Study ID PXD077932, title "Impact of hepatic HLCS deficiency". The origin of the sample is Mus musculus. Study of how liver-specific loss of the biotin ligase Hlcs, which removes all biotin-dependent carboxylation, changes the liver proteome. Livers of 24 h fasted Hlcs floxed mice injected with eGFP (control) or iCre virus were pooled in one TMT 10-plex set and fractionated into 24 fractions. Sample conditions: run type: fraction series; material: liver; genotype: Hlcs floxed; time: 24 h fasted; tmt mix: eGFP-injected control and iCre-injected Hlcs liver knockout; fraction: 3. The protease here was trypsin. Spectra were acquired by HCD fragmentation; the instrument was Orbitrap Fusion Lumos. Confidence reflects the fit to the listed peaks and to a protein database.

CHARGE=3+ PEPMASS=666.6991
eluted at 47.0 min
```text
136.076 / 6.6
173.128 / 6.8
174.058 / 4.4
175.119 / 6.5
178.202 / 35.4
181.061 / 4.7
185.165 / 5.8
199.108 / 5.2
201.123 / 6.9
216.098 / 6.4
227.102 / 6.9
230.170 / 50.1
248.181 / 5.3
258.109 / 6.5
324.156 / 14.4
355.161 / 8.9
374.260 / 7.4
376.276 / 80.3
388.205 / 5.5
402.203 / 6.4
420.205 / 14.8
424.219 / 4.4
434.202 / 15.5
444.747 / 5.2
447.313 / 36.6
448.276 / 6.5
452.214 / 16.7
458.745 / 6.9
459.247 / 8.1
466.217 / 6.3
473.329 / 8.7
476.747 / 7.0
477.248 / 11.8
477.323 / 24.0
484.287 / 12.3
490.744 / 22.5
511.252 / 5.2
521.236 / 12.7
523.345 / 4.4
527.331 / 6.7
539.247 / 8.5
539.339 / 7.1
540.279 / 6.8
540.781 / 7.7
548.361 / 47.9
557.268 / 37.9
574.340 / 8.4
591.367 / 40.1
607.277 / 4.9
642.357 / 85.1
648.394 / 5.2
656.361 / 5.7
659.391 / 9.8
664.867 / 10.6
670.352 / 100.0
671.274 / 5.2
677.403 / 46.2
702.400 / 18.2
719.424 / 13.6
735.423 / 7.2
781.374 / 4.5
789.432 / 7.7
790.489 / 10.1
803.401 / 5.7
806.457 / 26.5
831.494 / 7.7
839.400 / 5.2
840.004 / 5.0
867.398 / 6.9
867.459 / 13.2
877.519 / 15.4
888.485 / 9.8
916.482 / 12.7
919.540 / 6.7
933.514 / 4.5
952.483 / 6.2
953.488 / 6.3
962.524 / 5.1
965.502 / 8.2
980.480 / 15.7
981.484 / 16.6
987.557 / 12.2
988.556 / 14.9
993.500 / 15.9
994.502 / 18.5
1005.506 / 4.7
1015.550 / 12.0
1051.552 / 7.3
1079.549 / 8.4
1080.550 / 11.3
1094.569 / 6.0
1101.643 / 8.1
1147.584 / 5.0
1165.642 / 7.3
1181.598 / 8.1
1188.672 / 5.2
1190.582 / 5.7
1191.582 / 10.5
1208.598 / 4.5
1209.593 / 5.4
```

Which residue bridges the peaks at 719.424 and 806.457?
The gap equals 87.033 and corresponds to serine (S), which has a residue mass of 87.032.

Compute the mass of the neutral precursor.
The calculation (m/z − 1.00728) × 3 returns 1997.075 Da.

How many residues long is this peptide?
15 amino acid residues.

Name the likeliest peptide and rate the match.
{"(+42.01)-MM(+15.99)GHRPVLVLSQNTK(+229.16)": "85%", "(+42.01)-M(+15.99)MGHRPVLVLSQNTK(+229.16)": "15%"}

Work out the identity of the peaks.
174.058  b1
230.170  cleaved tag
376.276  y1
434.202  b7(2+)
477.323  y2
490.744  b8(2+)
540.279  b9(2+)
540.781  b9(2+) iso1
574.340  y3-17
591.367  y3
607.277  b5-64
671.274  b5
702.400  y4-17
719.424  y4
789.432  y5-17
803.401  b14-17(2+)
806.457  y5
839.400  a7
867.398  b7
916.482  b8-64
919.540  y6
952.483  a8
953.488  a8 iso1
980.480  b8
981.484  b8 iso1
1015.550  b9-64
1051.552  a9
1079.549  b9
1080.550  b9 iso1

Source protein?
T-complex protein 1 subunit gamma (Cct3, P80318), residues 1 to 15; number of other genes with the same peptide: 1.

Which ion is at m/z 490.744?
For m/z 490.744, the assignment is b8(2+): the first 8 residues (MMGHRPVL), charge 2+.

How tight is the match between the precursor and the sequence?
The error is +0.1 ppm, given a calculated m/z of 666.6991.

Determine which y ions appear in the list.
y1, y2, y3, y4, y5 and y6.